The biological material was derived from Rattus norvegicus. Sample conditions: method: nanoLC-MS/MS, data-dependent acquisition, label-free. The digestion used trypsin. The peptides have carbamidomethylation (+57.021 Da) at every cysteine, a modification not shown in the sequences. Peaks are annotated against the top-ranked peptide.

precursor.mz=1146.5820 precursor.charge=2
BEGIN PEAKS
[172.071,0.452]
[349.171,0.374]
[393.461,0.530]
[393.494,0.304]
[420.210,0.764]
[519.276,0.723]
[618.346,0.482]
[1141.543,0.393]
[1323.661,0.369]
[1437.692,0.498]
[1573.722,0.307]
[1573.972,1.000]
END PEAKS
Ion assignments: 349.171 [y3 +SDK], 420.210 [y4 +A], 519.276 [y5 +V], 618.346 [y6 +V], 1323.661 [y12], 1437.692 [y13 +N], 172.071 [b2 +GN], 1141.543 [b11]
What it could be:
- GNLDVDKLNGDWFSIVVASDK, probability 0.90
Mods: none; Calculated mass: 2291.1434 Da; Mass error: +2.6 ppm; Share of listed intensity explained: 65%; Bonds covered: 8 of 20; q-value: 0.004; Order not shown by the fragments: G1-N2, L3-L8, G10-D11, W12-I15, S19-K21